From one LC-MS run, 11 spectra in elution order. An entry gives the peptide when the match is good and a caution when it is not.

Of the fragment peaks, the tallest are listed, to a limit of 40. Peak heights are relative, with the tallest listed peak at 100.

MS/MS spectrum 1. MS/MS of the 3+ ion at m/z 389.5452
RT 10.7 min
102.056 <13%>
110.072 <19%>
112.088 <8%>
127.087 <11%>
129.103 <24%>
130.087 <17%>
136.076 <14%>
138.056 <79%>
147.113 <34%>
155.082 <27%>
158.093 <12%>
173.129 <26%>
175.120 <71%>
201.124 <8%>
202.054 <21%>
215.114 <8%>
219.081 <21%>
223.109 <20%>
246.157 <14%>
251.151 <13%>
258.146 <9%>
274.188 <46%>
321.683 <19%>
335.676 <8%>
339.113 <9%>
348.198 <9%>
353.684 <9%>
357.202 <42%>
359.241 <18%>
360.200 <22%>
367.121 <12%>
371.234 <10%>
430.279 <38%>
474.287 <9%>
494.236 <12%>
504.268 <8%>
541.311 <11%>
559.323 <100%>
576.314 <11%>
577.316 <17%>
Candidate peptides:
* VLHNAQEVEK, tentative
Fragment matches:
147.113 y(1)
504.268 y(4)
129.103 y(1)-H2O
130.087 y(1)-NH3
258.146 y(2)-H2O
102.056 E immonium
110.072 H immonium

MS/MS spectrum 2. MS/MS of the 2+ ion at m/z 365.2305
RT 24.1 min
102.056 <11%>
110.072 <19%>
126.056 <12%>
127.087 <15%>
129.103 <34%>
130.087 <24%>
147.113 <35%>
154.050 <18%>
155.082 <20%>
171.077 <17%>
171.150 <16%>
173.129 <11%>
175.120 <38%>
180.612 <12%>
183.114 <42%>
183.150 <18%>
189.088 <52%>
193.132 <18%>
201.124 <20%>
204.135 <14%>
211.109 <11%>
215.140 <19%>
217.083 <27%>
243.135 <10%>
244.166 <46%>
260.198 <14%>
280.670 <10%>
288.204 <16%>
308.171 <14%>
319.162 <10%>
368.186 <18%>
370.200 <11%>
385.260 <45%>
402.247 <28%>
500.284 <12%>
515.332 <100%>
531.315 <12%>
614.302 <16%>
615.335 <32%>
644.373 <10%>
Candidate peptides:
* VVLVDGK, good
Fragment matches:
147.113 y(1)
204.135 y(2)
319.162 y(3)
531.315 y(5)
129.103 y(1)-H2O
130.087 y(1)-NH3
171.150 a(2)

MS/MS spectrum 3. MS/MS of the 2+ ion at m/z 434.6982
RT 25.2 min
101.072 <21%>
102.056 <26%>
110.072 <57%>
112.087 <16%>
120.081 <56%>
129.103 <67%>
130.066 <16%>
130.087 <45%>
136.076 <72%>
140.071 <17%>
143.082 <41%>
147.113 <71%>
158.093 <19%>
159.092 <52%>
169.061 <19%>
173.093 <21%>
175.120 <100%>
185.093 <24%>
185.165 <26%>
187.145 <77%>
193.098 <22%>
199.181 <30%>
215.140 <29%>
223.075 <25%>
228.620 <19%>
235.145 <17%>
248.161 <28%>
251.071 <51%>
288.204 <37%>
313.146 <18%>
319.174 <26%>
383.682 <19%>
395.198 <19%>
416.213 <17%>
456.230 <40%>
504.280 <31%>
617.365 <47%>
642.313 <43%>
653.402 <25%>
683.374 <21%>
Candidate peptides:
* [-17.0265]-QTNFM[+15.9949]TK, good
Fragment matches:
147.113 y(1)
248.161 y(2)
395.198 y(3)
129.103 y(1)-H2O
130.087 y(1)-NH3
185.093 a(2)
101.072 Q immonium
120.081 F immonium

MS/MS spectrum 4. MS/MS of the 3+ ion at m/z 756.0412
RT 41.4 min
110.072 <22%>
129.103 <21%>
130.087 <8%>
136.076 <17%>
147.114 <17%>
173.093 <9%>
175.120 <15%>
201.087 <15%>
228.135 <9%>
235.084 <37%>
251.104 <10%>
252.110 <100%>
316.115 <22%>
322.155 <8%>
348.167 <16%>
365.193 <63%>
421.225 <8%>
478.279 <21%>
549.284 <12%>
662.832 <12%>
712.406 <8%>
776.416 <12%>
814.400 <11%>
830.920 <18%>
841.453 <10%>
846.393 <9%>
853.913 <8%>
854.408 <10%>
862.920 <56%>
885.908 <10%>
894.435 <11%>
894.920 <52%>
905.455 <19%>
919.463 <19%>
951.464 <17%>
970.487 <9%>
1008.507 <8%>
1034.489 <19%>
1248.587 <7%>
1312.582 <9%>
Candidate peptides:
* NHILPPM[+15.9949]DHSTISLQM[+15.9949]GTNK, good
Fragment matches:
147.114 y(1)
894.435 y(8)
846.393 y(15)(2+)
894.920 y(16)(2+)
951.464 y(17)(2+)
252.110 b(2)
365.193 b(3)
478.279 b(4)
129.103 y(1)-H2O
130.087 y(1)-NH3
173.093 y(3)-NH3(2+)
814.400 y(15)-CH4SO(2+)
862.920 y(16)-CH4SO(2+)
885.908 y(16)-H2O(2+)
919.463 y(17)-CH4SO(2+)
235.084 b(2)-NH3
348.167 b(3)-NH3
110.072 H immonium
Further peaks fit a co-eluting peptide: AEDYEENLQVM[+15.9949]R (2+, m/z 756.83): y(1) 175.120, b(2) 201.087, b(3) 316.115, y(2) 322.155, y(3) 421.225, y(4) 549.284, y(6) 776.416, y(7) 905.455, y(10) 1312.582

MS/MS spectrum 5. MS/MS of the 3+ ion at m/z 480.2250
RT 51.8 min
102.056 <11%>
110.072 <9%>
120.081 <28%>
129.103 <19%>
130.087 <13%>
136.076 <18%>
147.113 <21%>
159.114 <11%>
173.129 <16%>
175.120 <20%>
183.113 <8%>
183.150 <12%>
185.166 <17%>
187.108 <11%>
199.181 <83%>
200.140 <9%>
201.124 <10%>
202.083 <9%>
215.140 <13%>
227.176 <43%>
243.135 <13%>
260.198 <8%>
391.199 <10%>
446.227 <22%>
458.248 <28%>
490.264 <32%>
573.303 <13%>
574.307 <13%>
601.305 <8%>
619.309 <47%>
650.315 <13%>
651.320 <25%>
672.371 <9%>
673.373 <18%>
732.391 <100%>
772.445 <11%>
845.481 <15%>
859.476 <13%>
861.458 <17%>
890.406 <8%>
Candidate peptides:
* SNFSLEDFQHSK, fair
* SEVVESTTESQDK, speculative
Different peptides fit this precursor.
Fragment matches under the best match:
147.113 y(1)
890.406 y(7)
202.083 b(2)
129.103 y(1)-H2O
130.087 y(1)-NH3
102.056 E immonium
110.072 H immonium
120.081 F immonium

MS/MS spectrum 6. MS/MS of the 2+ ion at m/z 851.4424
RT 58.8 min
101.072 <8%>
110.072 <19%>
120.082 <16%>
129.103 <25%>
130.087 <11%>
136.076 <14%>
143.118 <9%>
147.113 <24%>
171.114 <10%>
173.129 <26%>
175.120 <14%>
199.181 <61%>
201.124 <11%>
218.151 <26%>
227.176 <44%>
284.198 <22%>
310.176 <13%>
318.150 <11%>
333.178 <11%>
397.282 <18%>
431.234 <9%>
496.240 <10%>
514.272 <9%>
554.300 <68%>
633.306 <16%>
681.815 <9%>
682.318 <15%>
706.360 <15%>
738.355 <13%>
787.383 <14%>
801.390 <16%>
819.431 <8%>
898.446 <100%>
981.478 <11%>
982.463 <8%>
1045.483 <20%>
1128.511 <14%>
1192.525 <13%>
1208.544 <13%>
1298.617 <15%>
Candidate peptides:
* LILGLM[+15.9949]M[+15.9949]PPAHYDAK, firm
Fragment matches:
147.113 y(1)
218.151 y(2)
333.178 y(3)
496.240 y(4)
633.306 y(5)
801.390 y(7)
898.446 y(8)
1045.483 y(9)
1192.525 y(10)
681.815 y(12)(2+)
738.355 y(13)(2+)
227.176 b(2)
397.282 b(4)
129.103 y(1)-H2O
130.087 y(1)-NH3
201.124 y(2)-NH3
981.478 y(9)-CH4SO
1298.617 y(12)-CH4SO
706.360 y(13)-CH4SO(2+)
199.181 a(2)
143.118 int. LG-CO
171.114 int. LG
284.198 int. ILG
318.150 int. GLM[+15.9949]
431.234 int. LGLM[+15.9949]
110.072 H immonium
136.076 Y immonium
682.318 y(12)(2+) iso1

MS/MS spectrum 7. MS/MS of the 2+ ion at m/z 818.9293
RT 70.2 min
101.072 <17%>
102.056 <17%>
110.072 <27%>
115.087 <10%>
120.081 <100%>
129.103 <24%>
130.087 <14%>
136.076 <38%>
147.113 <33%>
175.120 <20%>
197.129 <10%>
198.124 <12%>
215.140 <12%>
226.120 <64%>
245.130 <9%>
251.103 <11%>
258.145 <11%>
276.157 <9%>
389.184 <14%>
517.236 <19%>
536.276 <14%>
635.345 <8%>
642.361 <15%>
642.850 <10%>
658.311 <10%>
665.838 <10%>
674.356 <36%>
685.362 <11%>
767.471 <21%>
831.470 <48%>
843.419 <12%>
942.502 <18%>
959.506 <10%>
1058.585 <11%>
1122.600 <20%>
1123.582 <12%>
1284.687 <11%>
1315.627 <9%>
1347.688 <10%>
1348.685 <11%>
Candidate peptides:
* AAFPQYQPVVM[+15.9949]LEK, firm
Fragment matches:
147.113 y(1)
276.157 y(2)
536.276 y(4)
635.345 y(5)
831.470 y(7)
959.506 y(8)
1122.600 y(9)
1347.688 y(11)
674.356 y(11)(2+)
129.103 y(1)-H2O
130.087 y(1)-NH3
258.145 y(2)-H2O
767.471 y(7)-CH4SO
942.502 y(8)-NH3
1058.585 y(9)-CH4SO
665.838 y(11)-NH3(2+)
115.087 a(2)
197.129 int. PV
198.124 int. PQ-CO
226.120 int. PQ
245.130 int. FP
389.184 int. PQY
685.362 int. PVVM[+15.9949]LE
101.072 Q immonium
102.056 E immonium
120.081 F immonium
136.076 Y immonium
1348.685 y(11) iso1

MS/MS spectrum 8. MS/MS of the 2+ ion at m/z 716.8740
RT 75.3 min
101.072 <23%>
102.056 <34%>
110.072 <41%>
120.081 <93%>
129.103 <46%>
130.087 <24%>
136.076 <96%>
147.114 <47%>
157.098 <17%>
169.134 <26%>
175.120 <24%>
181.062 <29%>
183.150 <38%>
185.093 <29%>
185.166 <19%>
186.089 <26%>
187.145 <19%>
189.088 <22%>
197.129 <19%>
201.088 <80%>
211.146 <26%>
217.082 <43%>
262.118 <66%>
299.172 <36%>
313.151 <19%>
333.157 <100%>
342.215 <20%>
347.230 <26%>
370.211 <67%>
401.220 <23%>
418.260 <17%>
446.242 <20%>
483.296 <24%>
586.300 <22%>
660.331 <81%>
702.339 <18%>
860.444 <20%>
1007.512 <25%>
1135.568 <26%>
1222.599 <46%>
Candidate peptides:
* IPSGAFEDLENLK, firm
Fragment matches:
147.114 y(1)
860.444 y(7)
1007.512 y(8)
1135.568 y(10)
1222.599 y(11)
660.331 y(12)(2+)
211.146 b(2)
129.103 y(1)-H2O
130.087 y(1)-NH3
183.150 a(2)
313.151 int. PSGA
102.056 E immonium
120.081 F immonium

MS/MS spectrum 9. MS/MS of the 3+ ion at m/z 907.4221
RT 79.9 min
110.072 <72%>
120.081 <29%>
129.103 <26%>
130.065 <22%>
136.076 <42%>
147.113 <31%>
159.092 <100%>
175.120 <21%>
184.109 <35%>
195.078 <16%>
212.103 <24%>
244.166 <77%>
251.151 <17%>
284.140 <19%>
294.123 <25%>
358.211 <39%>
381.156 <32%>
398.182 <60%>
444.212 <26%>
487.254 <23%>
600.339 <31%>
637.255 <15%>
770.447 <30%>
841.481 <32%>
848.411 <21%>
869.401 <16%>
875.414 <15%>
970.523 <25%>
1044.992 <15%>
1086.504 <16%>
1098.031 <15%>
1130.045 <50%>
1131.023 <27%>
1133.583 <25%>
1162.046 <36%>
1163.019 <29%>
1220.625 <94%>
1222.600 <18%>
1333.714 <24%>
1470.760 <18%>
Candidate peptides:
* NPWSM[+15.9949]DENLM[+15.9949]HISYEAGILENPK, firm
Fragment matches:
147.113 y(1)
244.166 y(2)
358.211 y(3)
487.254 y(4)
600.339 y(5)
770.447 y(7)
841.481 y(8)
970.523 y(9)
1133.583 y(10)
1220.625 y(11)
1333.714 y(12)
1470.760 y(13)
1044.992 y(18)(2+)
1162.046 y(20)(2+)
869.401 y(22)(3+)
212.103 b(2)
398.182 b(3)
129.103 y(1)-H2O
1130.045 y(20)-CH4SO(2+)
195.078 b(2)-NH3
381.156 b(3)-NH3
184.109 a(2)
251.151 int. HI
284.140 int. PW
110.072 H immonium
136.076 Y immonium
159.092 W immonium

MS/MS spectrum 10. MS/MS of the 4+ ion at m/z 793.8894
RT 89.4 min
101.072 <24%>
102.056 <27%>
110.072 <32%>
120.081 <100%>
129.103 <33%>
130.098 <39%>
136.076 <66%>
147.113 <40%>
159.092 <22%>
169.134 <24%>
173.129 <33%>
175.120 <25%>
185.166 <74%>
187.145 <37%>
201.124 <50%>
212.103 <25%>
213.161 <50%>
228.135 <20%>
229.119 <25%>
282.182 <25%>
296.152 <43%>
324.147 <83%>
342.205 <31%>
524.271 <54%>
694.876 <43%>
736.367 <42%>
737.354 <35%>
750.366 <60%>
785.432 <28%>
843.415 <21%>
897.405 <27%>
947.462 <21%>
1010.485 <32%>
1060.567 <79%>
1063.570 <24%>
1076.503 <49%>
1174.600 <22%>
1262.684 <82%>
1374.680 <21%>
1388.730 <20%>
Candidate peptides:
* VVLHDGDPNEPVSDYINANIIM[+15.9949]PEFETK, good
Fragment matches:
147.113 y(1)
524.271 y(4)
750.366 y(6)
897.405 y(7)
1010.485 y(8)
736.367 b(7)
947.462 b(9)
1076.503 b(10)
129.103 y(1)-H2O
102.056 E immonium
110.072 H immonium
120.081 F immonium
136.076 Y immonium

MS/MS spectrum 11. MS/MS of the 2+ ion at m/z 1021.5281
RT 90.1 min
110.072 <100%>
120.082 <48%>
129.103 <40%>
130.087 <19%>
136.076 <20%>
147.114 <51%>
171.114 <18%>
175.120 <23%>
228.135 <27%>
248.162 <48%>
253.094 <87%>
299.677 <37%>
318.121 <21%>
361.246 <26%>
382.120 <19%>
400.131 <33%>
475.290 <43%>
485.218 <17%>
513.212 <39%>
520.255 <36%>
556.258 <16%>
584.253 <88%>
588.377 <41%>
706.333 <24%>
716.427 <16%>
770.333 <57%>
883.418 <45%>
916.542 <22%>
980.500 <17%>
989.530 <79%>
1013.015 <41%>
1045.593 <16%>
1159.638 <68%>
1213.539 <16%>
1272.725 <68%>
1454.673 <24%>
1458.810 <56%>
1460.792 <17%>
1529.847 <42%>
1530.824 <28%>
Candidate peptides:
* HDM[+15.9949]LAWINESLQLNLTK, firm
Fragment matches:
147.114 y(1)
248.162 y(2)
361.246 y(3)
475.290 y(4)
588.377 y(5)
716.427 y(6)
916.542 y(8)
1045.593 y(9)
1159.638 y(10)
1272.725 y(11)
1458.810 y(12)
1529.847 y(13)
253.094 b(2)
400.131 b(3)
513.212 b(4)
584.253 b(5)
770.333 b(6)
883.418 b(7)
1213.539 b(10)
1454.673 b(12)
129.103 y(1)-H2O
130.087 y(1)-NH3
382.120 b(3)-H2O
520.255 b(5)-CH4SO
706.333 b(6)-CH4SO
485.218 a(4)
556.258 a(5)
989.530 parent-CH4SO(2+)
1013.015 parent-NH3(2+)
228.135 int. IN
110.072 H immonium

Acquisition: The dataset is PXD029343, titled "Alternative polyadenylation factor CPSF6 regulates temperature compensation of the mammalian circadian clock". The sample originates from Homo sapiens. The study asks how knockdown of the polyadenylation factor CPSF6 alters temperature compensation of the circadian clock in human U-2 OS cells. Control (non-silencing shRNA) and CPSF6 knockdown cells were grown at 32, 37 and 39 °C in four replicates each. Proteomes were compared alongside 3′-end RNA-seq. Sample conditions: strain: U-2 OS; material: cells. The proteins were cleaved with trypsin. How were the spectra acquired? On Q Exactive HF, using HCD.